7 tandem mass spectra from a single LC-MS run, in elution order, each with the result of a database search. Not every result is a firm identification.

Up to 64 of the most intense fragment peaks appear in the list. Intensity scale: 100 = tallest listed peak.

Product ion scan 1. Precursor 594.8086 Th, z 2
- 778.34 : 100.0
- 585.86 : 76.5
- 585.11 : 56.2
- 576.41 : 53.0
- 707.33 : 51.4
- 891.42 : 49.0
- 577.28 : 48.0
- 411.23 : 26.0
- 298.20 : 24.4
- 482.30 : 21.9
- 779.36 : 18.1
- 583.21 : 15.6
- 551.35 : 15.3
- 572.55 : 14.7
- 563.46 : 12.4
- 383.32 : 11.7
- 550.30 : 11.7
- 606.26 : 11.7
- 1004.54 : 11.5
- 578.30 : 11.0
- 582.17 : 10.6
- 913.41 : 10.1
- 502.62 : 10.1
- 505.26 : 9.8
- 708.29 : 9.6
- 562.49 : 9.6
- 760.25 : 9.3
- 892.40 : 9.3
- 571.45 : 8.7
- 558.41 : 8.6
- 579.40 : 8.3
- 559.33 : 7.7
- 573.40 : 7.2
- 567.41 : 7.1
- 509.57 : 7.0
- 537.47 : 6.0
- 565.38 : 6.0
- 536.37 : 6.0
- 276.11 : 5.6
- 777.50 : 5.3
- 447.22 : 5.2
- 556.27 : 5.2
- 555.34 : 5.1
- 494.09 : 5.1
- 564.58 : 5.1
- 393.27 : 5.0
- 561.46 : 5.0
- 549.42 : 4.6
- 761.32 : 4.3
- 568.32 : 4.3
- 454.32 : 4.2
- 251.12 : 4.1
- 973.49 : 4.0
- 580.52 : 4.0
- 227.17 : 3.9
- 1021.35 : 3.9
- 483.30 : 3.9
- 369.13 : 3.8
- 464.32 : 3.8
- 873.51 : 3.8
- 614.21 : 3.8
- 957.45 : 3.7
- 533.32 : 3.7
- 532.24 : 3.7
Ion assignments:
mz,ion
276.11,y(2)
505.26,y(4)
606.26,y(5)
707.33,y(6)
778.34,y(7)
891.42,y(8)
1004.54,y(9)
551.35,y(10)(2+)
298.20,b(3)
411.23,b(4)
482.30,b(5)
583.21,b(6)
913.41,b(9)
760.25,y(7)-H2O
873.51,y(8)-H2O
393.27,b(4)-H2O
464.32,b(5)-H2O
565.38,b(6)-H2O
383.32,a(4)
454.32,a(5)
555.34,a(6)
585.86,precursor-H2O(2+)
483.30,b(5)+i
708.29,y(6)+i
779.36,y(7)+i
892.40,y(8)+i
Likeliest peptide: SPIIATTNN[+0.9840]EK
Estimated probability: 60%
Other candidates: SPIIATTN[+0.9840]NEK 35%
Positional isomers that this scan does not fully resolve.

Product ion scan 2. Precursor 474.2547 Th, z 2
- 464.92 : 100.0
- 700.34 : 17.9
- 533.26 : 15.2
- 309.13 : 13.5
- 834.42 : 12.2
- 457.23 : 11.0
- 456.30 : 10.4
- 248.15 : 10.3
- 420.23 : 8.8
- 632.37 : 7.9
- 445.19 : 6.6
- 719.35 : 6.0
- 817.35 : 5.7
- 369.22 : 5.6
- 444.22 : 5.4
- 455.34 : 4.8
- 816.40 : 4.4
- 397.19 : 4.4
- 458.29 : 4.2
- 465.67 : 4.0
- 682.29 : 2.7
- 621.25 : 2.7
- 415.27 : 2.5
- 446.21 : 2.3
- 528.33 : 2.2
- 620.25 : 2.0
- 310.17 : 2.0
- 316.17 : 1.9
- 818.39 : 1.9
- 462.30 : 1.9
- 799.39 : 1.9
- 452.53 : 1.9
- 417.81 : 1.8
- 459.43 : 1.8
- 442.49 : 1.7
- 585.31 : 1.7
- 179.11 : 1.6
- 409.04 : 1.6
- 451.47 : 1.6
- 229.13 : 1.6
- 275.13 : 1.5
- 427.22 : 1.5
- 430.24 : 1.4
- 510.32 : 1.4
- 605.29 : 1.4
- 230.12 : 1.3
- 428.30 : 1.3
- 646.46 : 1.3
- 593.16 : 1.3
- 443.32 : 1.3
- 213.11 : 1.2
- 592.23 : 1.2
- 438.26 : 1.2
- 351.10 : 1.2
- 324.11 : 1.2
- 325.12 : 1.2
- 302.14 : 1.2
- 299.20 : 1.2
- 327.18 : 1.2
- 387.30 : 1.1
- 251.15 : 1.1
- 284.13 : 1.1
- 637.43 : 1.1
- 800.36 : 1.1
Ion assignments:
mz,ion
248.15,y(2)
420.23,y(4)
533.26,y(5)
632.37,y(6)
719.35,y(7)
834.42,y(8)
415.27,b(4)
528.33,b(5)
700.34,b(7)
816.40,y(8)-H2O
817.35,y(8)-NH3
397.19,b(4)-H2O
682.29,b(7)-H2O
464.92,precursor-H2O(2+)
818.39,y(8)-NH3+i
Likeliest peptide: LN[+0.9840]SVLGDTK
Estimated probability: 99%

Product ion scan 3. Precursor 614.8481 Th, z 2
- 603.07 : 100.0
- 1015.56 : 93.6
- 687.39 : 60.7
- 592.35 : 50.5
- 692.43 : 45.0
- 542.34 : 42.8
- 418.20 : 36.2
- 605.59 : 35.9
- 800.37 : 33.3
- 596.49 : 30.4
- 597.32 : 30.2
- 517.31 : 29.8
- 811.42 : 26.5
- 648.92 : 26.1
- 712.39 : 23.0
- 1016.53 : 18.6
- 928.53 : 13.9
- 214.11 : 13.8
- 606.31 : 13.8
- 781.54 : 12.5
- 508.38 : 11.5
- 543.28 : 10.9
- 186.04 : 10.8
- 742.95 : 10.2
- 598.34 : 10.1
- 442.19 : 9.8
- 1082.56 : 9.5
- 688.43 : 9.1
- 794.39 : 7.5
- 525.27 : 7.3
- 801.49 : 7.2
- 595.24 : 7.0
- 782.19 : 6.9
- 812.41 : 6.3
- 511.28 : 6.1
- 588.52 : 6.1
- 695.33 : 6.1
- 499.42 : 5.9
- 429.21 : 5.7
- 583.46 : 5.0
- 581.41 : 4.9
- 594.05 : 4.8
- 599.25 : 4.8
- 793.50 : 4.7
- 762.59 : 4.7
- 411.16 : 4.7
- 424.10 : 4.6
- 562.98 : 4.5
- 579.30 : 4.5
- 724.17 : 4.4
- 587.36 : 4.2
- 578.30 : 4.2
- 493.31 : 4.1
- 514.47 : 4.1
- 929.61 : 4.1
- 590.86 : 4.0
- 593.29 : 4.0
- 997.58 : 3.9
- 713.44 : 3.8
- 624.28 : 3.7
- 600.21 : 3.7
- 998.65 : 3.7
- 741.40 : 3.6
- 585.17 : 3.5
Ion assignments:
mz,ion
418.20,y(4)
517.31,y(5)
687.39,y(7)
800.37,y(8)
928.53,y(9)
1015.56,y(10)
508.38,y(10)(2+)
214.11,b(2)
429.21,b(4)
542.34,b(5)
712.39,b(7)
811.42,b(8)
1082.56,b(11)
997.58,y(10)-H2O
411.16,b(4)-H2O
525.27,b(5)-NH3
595.24,b(6)-H2O
695.33,b(7)-NH3
793.50,b(8)-H2O
794.39,b(8)-NH3
186.04,a(2)
605.59,precursor-H2O(2+)
543.28,b(5)+i
688.43,y(7)+i
713.44,b(7)+i
801.49,y(8)+i
812.41,b(8)+i
929.61,y(9)+i
1016.53,y(10)+i
Likeliest peptide: NVSQIAVVN[+0.9840]GVK
Estimated probability: 95%

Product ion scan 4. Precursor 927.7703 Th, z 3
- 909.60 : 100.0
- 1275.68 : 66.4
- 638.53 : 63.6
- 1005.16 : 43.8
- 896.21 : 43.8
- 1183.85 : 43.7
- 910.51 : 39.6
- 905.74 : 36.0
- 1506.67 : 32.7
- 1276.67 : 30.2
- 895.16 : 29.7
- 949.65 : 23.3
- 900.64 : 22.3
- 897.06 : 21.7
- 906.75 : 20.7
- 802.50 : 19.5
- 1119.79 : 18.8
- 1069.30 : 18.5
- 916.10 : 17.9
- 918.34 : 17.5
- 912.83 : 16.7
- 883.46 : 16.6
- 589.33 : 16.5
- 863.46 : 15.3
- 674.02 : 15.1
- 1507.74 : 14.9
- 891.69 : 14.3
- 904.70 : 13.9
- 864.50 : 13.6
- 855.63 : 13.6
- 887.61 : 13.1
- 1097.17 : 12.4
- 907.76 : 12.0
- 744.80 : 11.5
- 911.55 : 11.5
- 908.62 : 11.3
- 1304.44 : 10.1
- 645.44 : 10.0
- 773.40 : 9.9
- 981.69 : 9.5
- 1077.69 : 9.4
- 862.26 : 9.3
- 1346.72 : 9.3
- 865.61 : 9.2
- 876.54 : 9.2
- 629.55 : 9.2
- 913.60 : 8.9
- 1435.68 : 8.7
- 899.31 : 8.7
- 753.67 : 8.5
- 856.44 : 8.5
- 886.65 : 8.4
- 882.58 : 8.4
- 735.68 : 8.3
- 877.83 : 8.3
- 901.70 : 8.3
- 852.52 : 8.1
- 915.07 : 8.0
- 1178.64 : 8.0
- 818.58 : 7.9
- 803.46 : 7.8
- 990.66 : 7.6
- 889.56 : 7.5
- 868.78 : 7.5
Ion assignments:
mz,ion
589.33,y(5)
802.50,y(7)
949.65,y(8)
1077.69,y(9)
1178.64,y(10)
1275.68,y(11)
638.53,y(11)(2+)
1346.72,y(12)
674.02,y(12)(2+)
855.63,y(15)(2+)
912.83,y(16)(2+)
1005.16,y(18)(2+)
1069.30,y(19)(2+)
1119.79,y(20)(2+)
1183.85,y(22)(2+)
645.44,b(7)
773.40,b(8)
1435.68,b(14)
1506.67,b(15)
990.66,b(19)(2+)
1097.17,b(21)(2+)
1304.44,b(25)(2+)
981.69,b(19)-H2O(2+)
803.46,y(7)+i
1276.67,y(11)+i
1507.74,b(15)+i
Likeliest peptide: SEAQGATKPSN[+0.9840]M[+15.9949]DTAPTQFNVTDVVR
Estimated probability: 95%

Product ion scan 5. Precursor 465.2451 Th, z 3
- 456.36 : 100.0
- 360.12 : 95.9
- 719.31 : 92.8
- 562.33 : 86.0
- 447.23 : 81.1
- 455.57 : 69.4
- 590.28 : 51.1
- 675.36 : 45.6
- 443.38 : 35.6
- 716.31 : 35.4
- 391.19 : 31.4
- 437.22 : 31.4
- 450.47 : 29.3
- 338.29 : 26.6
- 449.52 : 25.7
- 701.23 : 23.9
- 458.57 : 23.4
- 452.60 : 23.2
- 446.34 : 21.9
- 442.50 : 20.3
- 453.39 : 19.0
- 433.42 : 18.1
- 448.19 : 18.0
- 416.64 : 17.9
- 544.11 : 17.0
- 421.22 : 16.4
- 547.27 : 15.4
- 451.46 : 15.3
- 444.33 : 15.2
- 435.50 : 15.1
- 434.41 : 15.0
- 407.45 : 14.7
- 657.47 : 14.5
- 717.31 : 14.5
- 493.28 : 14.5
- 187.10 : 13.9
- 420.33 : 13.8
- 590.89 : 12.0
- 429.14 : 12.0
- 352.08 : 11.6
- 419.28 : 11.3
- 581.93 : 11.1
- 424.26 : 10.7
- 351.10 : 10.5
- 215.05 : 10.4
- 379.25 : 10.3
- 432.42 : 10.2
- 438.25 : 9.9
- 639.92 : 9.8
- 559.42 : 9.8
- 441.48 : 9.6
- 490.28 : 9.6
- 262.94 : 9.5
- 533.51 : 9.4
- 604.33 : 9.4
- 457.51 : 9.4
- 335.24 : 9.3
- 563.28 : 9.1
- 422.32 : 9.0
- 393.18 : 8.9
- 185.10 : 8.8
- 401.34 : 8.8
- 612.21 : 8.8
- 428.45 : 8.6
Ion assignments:
mz,ion
391.19,y(3)
490.28,y(4)
547.27,y(5)
604.33,y(6)
719.31,y(7)
360.12,y(7)(2+)
590.28,y(11)(2+)
215.05,b(2)
562.33,b(5)
675.36,b(6)
338.29,b(6)(2+)
424.26,b(8)(2+)
563.28,b(5)+i
Likeliest peptide: TLLYAIN[+0.9840]GGVDEK
Estimated probability: 99%

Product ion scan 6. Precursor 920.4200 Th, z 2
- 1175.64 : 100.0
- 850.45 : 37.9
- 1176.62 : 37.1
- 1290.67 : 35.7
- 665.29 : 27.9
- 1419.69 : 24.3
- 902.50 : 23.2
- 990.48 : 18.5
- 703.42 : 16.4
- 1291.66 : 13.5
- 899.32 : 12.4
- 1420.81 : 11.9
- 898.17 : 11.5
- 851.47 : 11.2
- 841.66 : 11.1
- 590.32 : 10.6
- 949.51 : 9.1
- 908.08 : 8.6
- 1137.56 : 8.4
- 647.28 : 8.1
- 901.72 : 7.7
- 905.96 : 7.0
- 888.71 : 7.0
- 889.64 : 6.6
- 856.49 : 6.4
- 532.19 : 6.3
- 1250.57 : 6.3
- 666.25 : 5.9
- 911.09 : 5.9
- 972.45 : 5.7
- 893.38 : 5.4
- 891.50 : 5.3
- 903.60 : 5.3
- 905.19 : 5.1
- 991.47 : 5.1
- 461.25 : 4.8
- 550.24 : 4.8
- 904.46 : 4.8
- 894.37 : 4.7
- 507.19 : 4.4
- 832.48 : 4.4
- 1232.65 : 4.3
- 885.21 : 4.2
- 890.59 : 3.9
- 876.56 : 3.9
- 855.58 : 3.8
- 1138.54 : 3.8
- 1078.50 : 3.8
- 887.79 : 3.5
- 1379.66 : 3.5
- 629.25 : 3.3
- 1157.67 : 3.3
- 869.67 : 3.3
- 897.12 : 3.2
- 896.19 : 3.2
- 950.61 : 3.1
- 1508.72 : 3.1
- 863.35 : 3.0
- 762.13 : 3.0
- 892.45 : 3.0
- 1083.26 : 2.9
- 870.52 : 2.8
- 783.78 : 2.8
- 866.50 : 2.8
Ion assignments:
mz,ion
461.25,y(4)
590.32,y(5)
703.42,y(6)
850.45,y(7)
949.51,y(8)
1078.50,y(9)
1175.64,y(10)
1290.67,y(11)
1419.69,y(12)
841.66,y(14)(2+)
550.24,b(5)
665.29,b(6)
891.50,b(8)
990.48,b(9)
1137.56,b(10)
1250.57,b(11)
1379.66,b(12)
1508.72,b(13)
1157.67,y(10)-H2O
532.19,b(5)-H2O
647.28,b(6)-H2O
972.45,b(9)-H2O
1232.65,b(11)-H2O
863.35,a(8)
666.25,b(6)+i
851.47,y(7)+i
892.45,b(8)+i
950.61,y(8)+i
991.47,b(9)+i
1138.54,b(10)+i
1176.62,y(10)+i
1291.66,y(11)+i
1420.81,y(12)+i
Likeliest peptide: TGN[+0.9840]FEDPEVFLEEGQK
Estimated probability: 95%

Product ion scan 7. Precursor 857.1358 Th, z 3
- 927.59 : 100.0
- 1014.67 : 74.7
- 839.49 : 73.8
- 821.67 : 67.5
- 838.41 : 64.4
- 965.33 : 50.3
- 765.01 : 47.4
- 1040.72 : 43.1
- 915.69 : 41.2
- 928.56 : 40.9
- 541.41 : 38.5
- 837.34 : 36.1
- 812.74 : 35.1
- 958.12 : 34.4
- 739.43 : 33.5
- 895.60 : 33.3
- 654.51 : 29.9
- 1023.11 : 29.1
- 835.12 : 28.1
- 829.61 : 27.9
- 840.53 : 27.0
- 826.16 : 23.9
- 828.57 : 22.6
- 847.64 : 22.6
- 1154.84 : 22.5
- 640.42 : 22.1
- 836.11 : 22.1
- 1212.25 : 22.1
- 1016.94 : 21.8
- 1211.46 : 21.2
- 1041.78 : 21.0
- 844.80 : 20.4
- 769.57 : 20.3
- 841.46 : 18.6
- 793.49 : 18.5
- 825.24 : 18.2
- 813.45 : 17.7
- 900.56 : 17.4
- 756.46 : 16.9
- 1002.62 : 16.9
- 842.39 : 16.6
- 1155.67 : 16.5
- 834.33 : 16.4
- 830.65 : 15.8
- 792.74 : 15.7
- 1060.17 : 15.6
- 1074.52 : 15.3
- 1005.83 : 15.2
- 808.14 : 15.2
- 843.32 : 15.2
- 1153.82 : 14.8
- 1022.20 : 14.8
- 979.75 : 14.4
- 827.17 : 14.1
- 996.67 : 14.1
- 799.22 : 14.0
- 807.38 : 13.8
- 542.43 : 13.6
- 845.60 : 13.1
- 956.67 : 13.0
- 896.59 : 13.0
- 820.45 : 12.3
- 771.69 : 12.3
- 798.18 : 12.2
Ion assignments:
mz,ion
541.41,y(5)
654.51,y(6)
769.57,y(7)
927.59,y(9)
1040.72,y(10)
837.34,y(16)(2+)
915.69,y(18)(2+)
965.33,y(19)(2+)
640.42,b(6)
739.43,b(7)
895.60,b(9)
765.01,b(15)(2+)
821.67,b(16)(2+)
900.56,b(18)(2+)
958.12,b(19)(2+)
1014.67,b(20)(2+) or y(20)(2+)
542.43,y(5)+i
896.59,b(9)+i
928.56,y(9)+i
1041.78,y(10)+i
Likeliest peptide: KDSPLVVGVGEGENFIASDIPALLK with an M+1 precursor
Estimated probability: 90%

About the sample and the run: Sample from Clostridioides difficile 630. Cytosolic protein from sonicated cells, 14N sample mixed 1:1 with 15N heavy standard, SDS-PAGE with 10 gel slices, in-gel trypsin digestion, iRT peptides; nanoLC C18 80 min gradient, LTQ Orbitrap Velos Pro, top-20 DDA. Sample details: strain: 630Δerm; material: cells; extract: cytosolic protein fraction; medium: brain heart infusion (BHI) complex medium; time: early stationary phase; internal standard: 15N-labelled cells grown on 15N-CDCM. Proteolysis was carried out with trypsin. The fragmentation method was CID, and the measurements were made on LTQ Orbitrap Velos. Fragment m/z values are accurate only to about 0.5.